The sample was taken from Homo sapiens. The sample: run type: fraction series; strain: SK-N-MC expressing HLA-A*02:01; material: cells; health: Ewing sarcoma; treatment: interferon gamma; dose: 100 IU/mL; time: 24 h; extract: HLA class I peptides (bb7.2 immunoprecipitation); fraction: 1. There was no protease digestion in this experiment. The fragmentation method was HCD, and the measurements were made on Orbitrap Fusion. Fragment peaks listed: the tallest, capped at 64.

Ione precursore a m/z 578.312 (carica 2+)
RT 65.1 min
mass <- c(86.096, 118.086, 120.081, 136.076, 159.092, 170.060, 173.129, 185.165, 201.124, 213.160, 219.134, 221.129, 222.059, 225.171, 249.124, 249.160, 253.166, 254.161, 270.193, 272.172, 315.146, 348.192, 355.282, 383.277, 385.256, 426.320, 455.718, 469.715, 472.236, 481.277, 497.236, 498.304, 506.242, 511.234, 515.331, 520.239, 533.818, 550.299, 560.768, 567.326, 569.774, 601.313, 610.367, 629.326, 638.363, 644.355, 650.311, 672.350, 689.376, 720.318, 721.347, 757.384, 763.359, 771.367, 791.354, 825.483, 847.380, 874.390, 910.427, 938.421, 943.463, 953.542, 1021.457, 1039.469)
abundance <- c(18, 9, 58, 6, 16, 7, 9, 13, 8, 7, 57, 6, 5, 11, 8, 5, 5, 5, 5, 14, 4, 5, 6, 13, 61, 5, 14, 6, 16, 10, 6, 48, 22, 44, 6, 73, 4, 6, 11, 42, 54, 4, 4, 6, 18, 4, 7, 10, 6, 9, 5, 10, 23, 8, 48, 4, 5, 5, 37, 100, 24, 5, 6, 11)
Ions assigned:
m/z 385.256: y3
m/z 629.326: y5
m/z 757.384: y6
m/z 943.463: y7
m/z 472.236: y7 2+
m/z 213.160: b2
m/z 771.367: b6
m/z 270.193: y2-H2O
m/z 185.165: a2
m/z 86.096: imm. L/I
m/z 159.092: imm. W
Rank 1: IVWQEDPRL
ID confidence: fairly confident
Also possible: -
Modified residues: none; Molecular formula: C53H82N14O15; Monoisotopic mass: 1154.6084 Da; Explained intensity: 17%; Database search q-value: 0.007; Protein match: Nucleolar protein 8 (NOL8, Q76FK4); Order taken from the database: I1-V2, E5-D6, P7-L9